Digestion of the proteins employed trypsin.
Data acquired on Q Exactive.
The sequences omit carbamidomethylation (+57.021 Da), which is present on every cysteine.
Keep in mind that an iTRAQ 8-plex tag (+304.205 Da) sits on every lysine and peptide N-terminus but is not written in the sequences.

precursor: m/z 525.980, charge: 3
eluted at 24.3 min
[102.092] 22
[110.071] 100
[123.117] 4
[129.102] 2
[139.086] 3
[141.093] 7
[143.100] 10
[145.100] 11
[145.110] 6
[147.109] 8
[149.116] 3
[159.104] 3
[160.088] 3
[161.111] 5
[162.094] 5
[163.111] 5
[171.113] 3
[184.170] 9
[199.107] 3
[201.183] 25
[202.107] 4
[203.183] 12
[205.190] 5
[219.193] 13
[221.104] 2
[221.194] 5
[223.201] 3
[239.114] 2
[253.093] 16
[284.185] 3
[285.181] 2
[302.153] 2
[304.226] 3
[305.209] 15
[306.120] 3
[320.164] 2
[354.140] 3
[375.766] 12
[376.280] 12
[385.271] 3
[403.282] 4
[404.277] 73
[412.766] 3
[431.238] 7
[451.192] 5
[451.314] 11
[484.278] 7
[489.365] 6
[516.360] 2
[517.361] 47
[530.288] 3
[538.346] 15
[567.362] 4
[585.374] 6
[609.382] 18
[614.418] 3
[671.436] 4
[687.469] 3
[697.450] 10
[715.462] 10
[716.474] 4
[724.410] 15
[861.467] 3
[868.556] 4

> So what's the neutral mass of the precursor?
(m/z − 1.00728) × 3 = 1574.918 Da.

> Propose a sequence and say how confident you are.
VLPTHDASK
How sure: 99%

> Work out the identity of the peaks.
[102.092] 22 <n/a>
[110.071] 100 <imm H>
[123.117] 4 <n/a>
[129.102] 2 <n/a>
[139.086] 3 <n/a>
[141.093] 7 <n/a>
[143.100] 10 <n/a>
[145.100] 11 <n/a>
[145.110] 6 <n/a>
[147.109] 8 <n/a>
[149.116] 3 <n/a>
[159.104] 3 <n/a>
[160.088] 3 <n/a>
[161.111] 5 <n/a>
[162.094] 5 <n/a>
[163.111] 5 <n/a>
[171.113] 3 <PT-CO internal>
[184.170] 9 <n/a>
[199.107] 3 <PT internal>
[201.183] 25 <n/a>
[202.107] 4 <n/a>
[203.183] 12 <n/a>
[205.190] 5 <n/a>
[219.193] 13 <n/a>
[221.104] 2 <TH-H2O internal>
[221.194] 5 <n/a>
[223.201] 3 <n/a>
[239.114] 2 <TH internal>
[253.093] 16 <HD internal>
[284.185] 3 <n/a>
[285.181] 2 <n/a>
[302.153] 2 <n/a>
[304.226] 3 <n/a>
[305.209] 15 <whole tag>
[306.120] 3 <n/a>
[320.164] 2 <n/a>
[354.140] 3 <THD internal>
[375.766] 12 <n/a>
[376.280] 12 <a1>
[385.271] 3 <n/a>
[403.282] 4 <n/a>
[404.277] 73 <b1>
[412.766] 3 <n/a>
[431.238] 7 <y5^2>
[451.192] 5 <PTHD internal>
[451.314] 11 <y1>
[484.278] 7 <b6^2>
[489.365] 6 <a2>
[516.360] 2 <n/a>
[517.361] 47 <b2>
[530.288] 3 <y7^2>
[538.346] 15 <y2>
[567.362] 4 <n/a>
[585.374] 6 <n/a>
[609.382] 18 <y3>
[614.418] 3 <b3>
[671.436] 4 <n/a>
[687.469] 3 <a4>
[697.450] 10 <b4-H2O>
[715.462] 10 <b4>
[716.474] 4 <n/a>
[724.410] 15 <y4>
[861.467] 3 <y5>
[868.556] 4 <n/a>

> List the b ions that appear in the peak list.
b1, b2, b3, b4 and b6.

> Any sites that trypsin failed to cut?
Zero missed sites.